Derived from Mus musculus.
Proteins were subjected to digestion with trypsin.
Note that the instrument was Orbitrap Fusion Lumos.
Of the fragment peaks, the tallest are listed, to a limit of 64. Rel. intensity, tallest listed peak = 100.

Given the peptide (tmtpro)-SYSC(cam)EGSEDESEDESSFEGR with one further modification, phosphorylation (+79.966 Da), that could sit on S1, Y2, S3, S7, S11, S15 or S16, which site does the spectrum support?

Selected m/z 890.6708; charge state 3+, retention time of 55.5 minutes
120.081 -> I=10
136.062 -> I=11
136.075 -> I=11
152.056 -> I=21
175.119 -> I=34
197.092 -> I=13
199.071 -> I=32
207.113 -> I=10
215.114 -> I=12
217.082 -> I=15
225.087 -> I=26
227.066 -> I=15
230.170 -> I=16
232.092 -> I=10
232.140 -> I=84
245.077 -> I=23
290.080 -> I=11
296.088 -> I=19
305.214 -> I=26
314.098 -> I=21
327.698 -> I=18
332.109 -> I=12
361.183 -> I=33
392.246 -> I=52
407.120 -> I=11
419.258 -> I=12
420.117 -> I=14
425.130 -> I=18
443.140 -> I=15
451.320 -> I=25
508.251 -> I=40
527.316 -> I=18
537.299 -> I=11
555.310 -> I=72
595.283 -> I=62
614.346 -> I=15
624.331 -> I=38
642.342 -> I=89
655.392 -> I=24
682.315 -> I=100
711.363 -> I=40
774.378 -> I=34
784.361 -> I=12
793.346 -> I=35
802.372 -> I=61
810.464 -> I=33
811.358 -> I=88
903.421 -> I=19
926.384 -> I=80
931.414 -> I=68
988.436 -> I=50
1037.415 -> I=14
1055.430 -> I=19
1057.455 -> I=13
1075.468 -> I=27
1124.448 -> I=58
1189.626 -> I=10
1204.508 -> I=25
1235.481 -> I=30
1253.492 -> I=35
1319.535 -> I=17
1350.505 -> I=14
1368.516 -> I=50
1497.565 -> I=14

S11 carries the modification: (tmtpro)-SYSC(cam)EGSEDES(ph)EDESSFEGR. Checked against b7 at 1075.468, b8 at 1204.508 and b9 at 1319.535: S11 fits, no fit for S7. Looking at y6 at 682.315, y7 at 811.358 and y8 at 926.384, the match is with S11, not with S15. It is S11, and not S16, that fits y6 at 682.315, y7 at 811.358 and y8 at 926.384.

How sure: high
Fragment matches: 120.081: immonium F | 136.075: immonium Y | 175.119: y1 | 199.071: internal SE-H2O | 215.114: y2-NH3 | 217.082: internal SE | 227.066: internal ED-H2O | 232.140: y2 | 245.077: internal ED | 290.080: internal C(cam)E | 305.214: cleaved tag | 314.098: internal SED-H2O | 332.109: internal SED | 361.183: y3 | 392.246: b1 | 508.251: y4 | 527.316: a2 | 537.299: b2-H2O | 555.310: b2 | 595.283: y5 | 614.346: a3 | 624.331: b3-H2O | 642.342: b3 | 682.315: y6 | 774.378: a4 | 784.361: b4-H2O | 793.346: y7-H2O | 802.372: b4 | 811.358: y7 | 903.421: a5 | 926.384: y8 | 931.414: b5 | 988.436: b6 | 1037.415: y9-H2O | 1055.430: y9 | 1057.455: b7-H2O | 1075.468: b7 | 1124.448: y10-H3PO4 | 1204.508: b8 | 1253.492: y11-H3PO4 | 1319.535: b9 | 1368.516: y12-H3PO4 | 1497.565: y13-H3PO4